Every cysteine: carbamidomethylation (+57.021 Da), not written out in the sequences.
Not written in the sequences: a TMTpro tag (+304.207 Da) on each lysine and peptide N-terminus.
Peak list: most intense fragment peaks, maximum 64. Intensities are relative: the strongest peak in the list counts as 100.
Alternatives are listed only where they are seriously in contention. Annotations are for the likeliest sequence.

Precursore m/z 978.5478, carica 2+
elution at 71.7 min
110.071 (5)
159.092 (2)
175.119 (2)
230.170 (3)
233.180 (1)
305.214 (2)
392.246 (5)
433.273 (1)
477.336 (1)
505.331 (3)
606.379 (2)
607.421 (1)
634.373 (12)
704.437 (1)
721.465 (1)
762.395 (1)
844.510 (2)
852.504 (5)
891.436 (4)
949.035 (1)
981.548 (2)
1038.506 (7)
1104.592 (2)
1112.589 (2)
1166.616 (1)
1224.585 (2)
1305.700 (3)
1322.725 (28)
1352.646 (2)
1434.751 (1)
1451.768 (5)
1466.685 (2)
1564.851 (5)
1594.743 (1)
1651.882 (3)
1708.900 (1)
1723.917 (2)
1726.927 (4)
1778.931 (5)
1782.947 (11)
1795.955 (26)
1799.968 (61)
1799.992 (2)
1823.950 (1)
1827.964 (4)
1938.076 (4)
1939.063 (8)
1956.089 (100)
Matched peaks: 175.119 y_1 | 607.421 y_2 | 721.465 y_3 | 852.504 y_4 | 981.548 y_5 | 1112.589 y_6 | 1322.725 y_8 | 1451.768 y_9 | 1564.851 y_10 | 392.246 b_1 | 505.331 b_2 | 634.373 b_3 | 844.510 b_5 | 1104.592 b_7 | 704.437 y_3-NH3 | 1305.700 y_8-NH3 | 1434.751 y_9-NH3 | 477.336 a_2 | 606.379 a_3 | 1956.089 p | 305.214 tag ion
Possible identities:
1. SLEPLMEMNKR 99%
Modifications: only the fixed ones | Precursor mass error: -1.0 ppm | Intensity explained: 53% | Bonds covered: 9 of 10 | Source protein: Disks large homolog 2 (Dlg2, Q63622) | Species: Rattus norvegicus | Measured neutral mass: 1955.081 Da | Stretches of unproven order: P4-L5

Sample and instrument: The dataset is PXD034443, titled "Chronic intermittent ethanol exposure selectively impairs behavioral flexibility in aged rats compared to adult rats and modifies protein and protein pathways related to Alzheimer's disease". The biological material was derived from Rattus norvegicus. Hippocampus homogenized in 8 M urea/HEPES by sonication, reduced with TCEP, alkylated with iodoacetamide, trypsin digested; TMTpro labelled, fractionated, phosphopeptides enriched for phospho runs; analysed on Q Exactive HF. The sample: material: hippocampus; time: young adult (8 weeks old at start); tmt mix: ethanol gavage and water gavage rats; fraction: 9. Proteins were proteolysed with trypsin. Run on Q Exactive HF.